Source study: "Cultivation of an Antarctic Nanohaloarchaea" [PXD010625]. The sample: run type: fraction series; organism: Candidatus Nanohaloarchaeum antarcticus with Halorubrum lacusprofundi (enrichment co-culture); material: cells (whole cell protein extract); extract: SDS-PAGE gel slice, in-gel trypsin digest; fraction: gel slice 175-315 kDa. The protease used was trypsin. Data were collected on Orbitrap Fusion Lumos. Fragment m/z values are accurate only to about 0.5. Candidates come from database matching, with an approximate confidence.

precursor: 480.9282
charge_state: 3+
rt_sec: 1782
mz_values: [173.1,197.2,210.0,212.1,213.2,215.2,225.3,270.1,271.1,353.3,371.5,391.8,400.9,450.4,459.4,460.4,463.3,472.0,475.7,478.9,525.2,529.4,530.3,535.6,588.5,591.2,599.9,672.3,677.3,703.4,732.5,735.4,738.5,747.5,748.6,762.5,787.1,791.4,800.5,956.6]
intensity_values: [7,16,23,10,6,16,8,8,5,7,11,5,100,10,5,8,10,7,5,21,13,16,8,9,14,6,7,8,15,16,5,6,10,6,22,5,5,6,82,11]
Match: EIEIGVPDEVGRK [confident]
Modified residues: none | Bond coverage: 8 of 12 | Observed mass: 1439.763 Da | Residues whose order the peaks leave open: E1-I2, V10-K13
Assignments: 459.4: y4, 588.5: y5, 703.4: y6, 800.5: y7, 400.9: y7(2+), 450.4: y8(2+), 956.6: y9, 478.9: y9(2+), 535.6: y10(2+), 599.9: y11(2+), 738.5: b7, 391.8: y7-H2O(2+), 215.2: a2